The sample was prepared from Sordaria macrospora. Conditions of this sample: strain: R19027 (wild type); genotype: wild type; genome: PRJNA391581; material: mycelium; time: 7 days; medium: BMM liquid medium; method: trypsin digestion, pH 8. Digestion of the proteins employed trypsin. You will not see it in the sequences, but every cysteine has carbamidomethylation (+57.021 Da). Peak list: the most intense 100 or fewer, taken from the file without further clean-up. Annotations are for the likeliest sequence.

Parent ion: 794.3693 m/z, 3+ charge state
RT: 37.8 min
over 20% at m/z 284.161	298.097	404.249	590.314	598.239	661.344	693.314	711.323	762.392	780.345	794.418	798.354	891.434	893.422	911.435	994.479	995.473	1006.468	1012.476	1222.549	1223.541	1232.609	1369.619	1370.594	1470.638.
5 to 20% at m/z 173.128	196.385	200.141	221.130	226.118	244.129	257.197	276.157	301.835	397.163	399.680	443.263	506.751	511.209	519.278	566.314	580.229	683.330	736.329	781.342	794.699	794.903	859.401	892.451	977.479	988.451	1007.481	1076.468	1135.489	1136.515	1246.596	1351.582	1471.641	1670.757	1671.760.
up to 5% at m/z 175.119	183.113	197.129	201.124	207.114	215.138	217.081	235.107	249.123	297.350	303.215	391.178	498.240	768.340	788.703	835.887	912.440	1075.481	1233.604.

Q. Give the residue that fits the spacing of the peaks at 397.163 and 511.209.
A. That is a gap of 114.046, so it matches asparagine (N) (residue mass 114.043).

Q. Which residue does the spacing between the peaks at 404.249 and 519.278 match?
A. The observed gap, 115.029, agrees with the residue mass of aspartate (D), 115.027.

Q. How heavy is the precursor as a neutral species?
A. Neutral mass: 2380.086 Da; formula: (m/z − 1.00728) × 3.

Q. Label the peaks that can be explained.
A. 276.157 -> y2+ | 404.249 -> y3+ | 519.278 -> y4+ | 590.314 -> y5+ | 661.344 -> y6+ | 762.392 -> y7+ | 891.434 -> y8+ | 1006.468 -> y9+ | 1135.489 -> y10+ | 1222.549 -> y11+ | 1369.619 -> y12+ | 1470.638 -> y13+ | 1670.757 -> y15+ | 835.887 -> y15++ | 892.451 -> y16++ | 298.097 -> b2+ | 397.163 -> b3+ | 511.209 -> b4+ | 598.239 -> b5+ | 711.323 -> b6+ | 798.354 -> b7+ | 399.680 -> b7++ | 911.435 -> b8+ | 1012.476 -> b9+ | 506.751 -> b9++ | 1246.596 -> b11+ | 988.451 -> y9-H2O+ | 1351.582 -> y12-H2O+ | 580.229 -> b5-H2O+ | 693.314 -> b6-H2O+ | 780.345 -> b7-H2O+ | 893.422 -> b8-H2O+ | 994.479 -> b9-H2O+ | 498.240 -> b9-NH3++ | 683.330 -> a6+ | 788.703 -> precursor-NH3+++ | 173.128 -> SI-CO internal | 183.113 -> SI-H2O internal | 197.129 -> LT-H2O internal | 201.124 -> SI internal | 207.114 -> FS-CO internal | 215.138 -> LT internal | 217.081 -> SE internal | 221.130 -> TF-CO internal | 235.107 -> FS internal | 244.129 -> DK internal | 249.123 -> TF internal | 257.197 -> KK internal | 443.263 -> ADKK internal | 781.342 -> b7-H2O+ 13C | 912.440 -> b8+ 13C | 1471.641 -> y13+ 13C | 1671.760 -> y15+ 13C

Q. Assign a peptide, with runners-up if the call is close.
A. HCVNSISLTFSEDETAADKKE (confidence 0.99)

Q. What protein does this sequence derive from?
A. Peptide-methionine (R)-S-oxide reductase (SMACR_06318, A0A8S9A182), residues 188 to 208.

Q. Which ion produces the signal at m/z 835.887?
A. The ion at m/z 835.887 is y15++, corresponding to the last 15 residues (SLTFSEDETAADKKE), charge 2+.